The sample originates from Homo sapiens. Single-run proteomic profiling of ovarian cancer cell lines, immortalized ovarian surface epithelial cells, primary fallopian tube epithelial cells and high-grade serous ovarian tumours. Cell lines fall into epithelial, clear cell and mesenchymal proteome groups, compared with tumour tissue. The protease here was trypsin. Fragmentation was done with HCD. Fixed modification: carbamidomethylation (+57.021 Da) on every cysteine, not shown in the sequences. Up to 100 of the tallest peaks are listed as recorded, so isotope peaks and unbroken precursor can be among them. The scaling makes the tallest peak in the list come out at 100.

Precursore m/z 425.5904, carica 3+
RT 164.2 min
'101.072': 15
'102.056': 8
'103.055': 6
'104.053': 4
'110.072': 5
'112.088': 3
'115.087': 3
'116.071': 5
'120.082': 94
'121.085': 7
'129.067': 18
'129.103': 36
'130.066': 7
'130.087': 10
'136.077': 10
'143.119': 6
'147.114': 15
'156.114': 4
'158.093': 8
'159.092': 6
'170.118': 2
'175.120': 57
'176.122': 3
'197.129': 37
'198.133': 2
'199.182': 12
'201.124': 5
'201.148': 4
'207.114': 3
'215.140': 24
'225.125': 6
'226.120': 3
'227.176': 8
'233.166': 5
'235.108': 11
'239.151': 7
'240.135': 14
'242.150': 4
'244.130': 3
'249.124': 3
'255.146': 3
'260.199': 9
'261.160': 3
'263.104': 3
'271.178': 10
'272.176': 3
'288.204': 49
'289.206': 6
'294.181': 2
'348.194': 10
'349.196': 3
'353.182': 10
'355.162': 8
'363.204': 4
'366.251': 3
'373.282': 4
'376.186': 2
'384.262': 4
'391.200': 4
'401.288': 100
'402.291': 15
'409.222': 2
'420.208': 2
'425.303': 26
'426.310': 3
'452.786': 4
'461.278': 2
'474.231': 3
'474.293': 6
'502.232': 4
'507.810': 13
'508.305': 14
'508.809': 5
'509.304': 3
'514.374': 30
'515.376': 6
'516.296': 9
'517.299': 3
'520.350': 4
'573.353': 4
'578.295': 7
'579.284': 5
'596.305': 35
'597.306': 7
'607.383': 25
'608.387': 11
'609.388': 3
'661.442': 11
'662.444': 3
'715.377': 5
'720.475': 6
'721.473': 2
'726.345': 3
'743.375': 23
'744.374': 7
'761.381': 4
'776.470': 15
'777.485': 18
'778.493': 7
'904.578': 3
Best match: EIQKDFLLLR - 99%
Modifications: none
Formula: C59H99N15O16
Precursor mass error: +7.8 ppm
Matched intensity: 61%
Backbone bonds with an ion: 8 of 9
Source protein: Probable ATP-dependent RNA helicase DHX37 (DHX37, Q8IY37)
Residues: 356-365
Protein's organism: Homo sapiens
Precursor neutral mass: 1273.749 Da
Residues the ladder does not order: I2-Q3
Fragment annotation: imm Q at 101.072, a1 at 102.056, imm R-17 at 112.088, imm F at 120.082, imm F isotope at 121.085, y1-17 at 158.093, y1 at 175.120, y1 isotope at 176.122, int. LL-28 at 199.182, y3^2+ at 201.148, a2 at 215.140, b2-18 at 225.125, int. LL at 227.176, int. FL-28 at 233.166, int. DF-28 at 235.108, int. IQ at 242.150, int. KD at 244.130, int. FL at 261.160, int. DF at 263.104, y2-17 at 271.178, y2 at 288.204, y2 isotope at 289.206, b3-18 at 353.182, int. DFL at 376.186, y3-17 at 384.262, int. KDF at 391.200, y3 at 401.288, y3 isotope at 402.291, y7^2+ at 452.786, y8-18^2+ at 507.810, y8-17^2+ at 508.305, y8-17^2+ isotope at 508.809, y4 at 514.374, y4 isotope at 515.376, y9^2+ at 573.353, b5-18 at 596.305, b5-18 isotope at 597.306, y5 at 661.442, y5 isotope at 662.444, b6-18 at 743.375, b6-18 isotope at 744.374, b6 at 761.381, y6 at 776.470